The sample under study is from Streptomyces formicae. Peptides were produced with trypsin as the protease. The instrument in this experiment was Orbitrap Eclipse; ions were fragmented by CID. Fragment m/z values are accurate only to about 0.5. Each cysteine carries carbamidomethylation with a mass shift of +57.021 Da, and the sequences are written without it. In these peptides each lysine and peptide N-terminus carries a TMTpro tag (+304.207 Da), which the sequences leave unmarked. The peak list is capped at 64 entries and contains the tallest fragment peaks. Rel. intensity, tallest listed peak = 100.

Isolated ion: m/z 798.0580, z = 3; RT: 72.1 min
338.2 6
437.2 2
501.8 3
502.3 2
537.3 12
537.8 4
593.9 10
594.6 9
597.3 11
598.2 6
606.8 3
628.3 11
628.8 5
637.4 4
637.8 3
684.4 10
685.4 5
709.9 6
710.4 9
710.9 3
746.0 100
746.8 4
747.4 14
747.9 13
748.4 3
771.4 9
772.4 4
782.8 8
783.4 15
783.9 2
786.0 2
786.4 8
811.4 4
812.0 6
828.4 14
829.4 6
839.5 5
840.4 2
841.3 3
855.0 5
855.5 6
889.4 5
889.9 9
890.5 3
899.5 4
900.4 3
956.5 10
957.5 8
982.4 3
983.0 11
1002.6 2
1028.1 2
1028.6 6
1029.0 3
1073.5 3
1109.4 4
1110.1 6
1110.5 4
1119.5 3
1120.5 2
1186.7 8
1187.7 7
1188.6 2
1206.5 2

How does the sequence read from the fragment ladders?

The neutral mass of the precursor (m/z 798.0580, 3+) is 2391.152 Da.

y ions in order from the C-terminus, measured from water plus a proton (19.018):
y2 338.2: +319.2 = a gap that may be R + Y (this step gives no order)
y3 437.2: +99.0 = V
y4 597.3: +160.1 = C(+57.02)
y5 684.4: +87.1 = S
y6 771.4: +87.0 = S
y7 828.4: +57.0 = G
y8 899.5: +71.1 = A
y9 956.5: +57.0 = G
y10 1119.5: +163.0 = Y
y11 1206.5: +87.0 = S
Remaining mass between the last y ion and MH+: 1185.7 = a gap that this step does not resolve

b series, N-terminal end first, starting from the mass of a proton (1.007):
b 839.5: +838.5 = a gap that this step does not resolve
b 1002.6: +163.1 = Y
b 1073.5: +70.9 = A
b 1186.7: +113.2 = L/I

Sequence with mass gaps: (838.5 Da)YALSYGAGSSCV(319.2 Da). Leu and Ile weigh the same, so both are written L.

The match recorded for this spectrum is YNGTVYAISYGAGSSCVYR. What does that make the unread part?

[TMTpro]-YNGTV weighs 838.451, for the gap of 838.5.
YR weighs 319.164, for the gap of 319.2.
Whole peptide: calculated 2391.149 Da, measured 2391.152.

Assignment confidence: very high
Fragment assignments: 338.2 is y2, 437.2 is y3, 537.3 is b7(2+), 593.9 is b8(2+), 597.3 is y4, 598.2 is y4 isotope, 628.3 is b9-H2O(2+), 637.4 is b9(2+), 684.4 is y5, 685.4 is y5 isotope, 710.4 is b10-H2O(2+) or b10-NH3(2+), 747.4 is b11(2+), 771.4 is y6, 772.4 is y6 isotope, 782.8 is b12(2+), 828.4 is y7, 829.4 is y7 isotope, 839.5 is b5, 840.4 is b5 isotope, 855.0 is b14(2+), 889.9 is b15-H2O(2+) or b15-NH3(2+), 899.5 is y8, 956.5 is y9, 957.5 is y9 isotope, 1002.6 is b6, 1028.1 is b17(2+), 1073.5 is b7, 1119.5 is y10, 1120.5 is y10 isotope, 1186.7 is b8, 1187.7 is b8 isotope, 1206.5 is y11